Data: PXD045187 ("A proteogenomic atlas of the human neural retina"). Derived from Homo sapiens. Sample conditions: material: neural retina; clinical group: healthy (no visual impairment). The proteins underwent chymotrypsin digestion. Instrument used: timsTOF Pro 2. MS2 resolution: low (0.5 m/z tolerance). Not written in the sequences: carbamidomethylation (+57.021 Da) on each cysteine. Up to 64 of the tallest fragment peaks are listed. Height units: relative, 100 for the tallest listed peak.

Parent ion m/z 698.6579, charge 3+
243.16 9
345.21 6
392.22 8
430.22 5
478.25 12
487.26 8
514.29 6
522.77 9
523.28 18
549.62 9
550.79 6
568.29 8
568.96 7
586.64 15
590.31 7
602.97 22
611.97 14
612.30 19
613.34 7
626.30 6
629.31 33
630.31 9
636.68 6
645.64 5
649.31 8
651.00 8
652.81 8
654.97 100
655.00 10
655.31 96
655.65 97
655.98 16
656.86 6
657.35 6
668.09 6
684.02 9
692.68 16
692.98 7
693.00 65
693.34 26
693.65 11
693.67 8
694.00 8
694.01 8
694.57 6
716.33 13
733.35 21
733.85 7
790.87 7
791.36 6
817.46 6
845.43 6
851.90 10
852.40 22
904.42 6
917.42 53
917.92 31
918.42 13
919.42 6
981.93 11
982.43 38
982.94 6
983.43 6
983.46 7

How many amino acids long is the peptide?
18 residues in total.

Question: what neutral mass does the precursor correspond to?
2092.952 Da, found by subtracting 1.00728 from the m/z and multiplying the difference by 3.

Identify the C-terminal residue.
Leucine or isoleucine, symbol L/I.

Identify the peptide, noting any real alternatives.
1. ERIDDSKEAMERANGMEL (confidence 99%)

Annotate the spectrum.
b17+++ at 654.97, p-H2O+++ at 693.00, b16++ at 917.42, b17++ at 982.43, b5 at 629.31, y13++ at 733.35, b5-NH3 or b16+++ at 612.30, b6 at 716.33, b15++ at 851.90, b14+++ at 549.62, b9++ at 522.77, b5 13C at 630.31, y2-H2O at 243.16, b8++ at 487.26, b11++ at 652.81, y3 at 392.22, y14++ at 790.87, b4 at 514.29

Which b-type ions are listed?
b4, b5, b6, b8, b9, b11, b14, b15, b16 and b17.

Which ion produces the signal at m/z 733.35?
m/z 733.35: y13++, the last 13 residues (SKEAMERANGMEL), charge 2+.

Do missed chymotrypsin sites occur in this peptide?
No site was missed.

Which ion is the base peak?
The peak at m/z 654.97 belongs to b17+++, i.e. the first 17 residues (ERIDDSKEAMERANGME), charge 3+.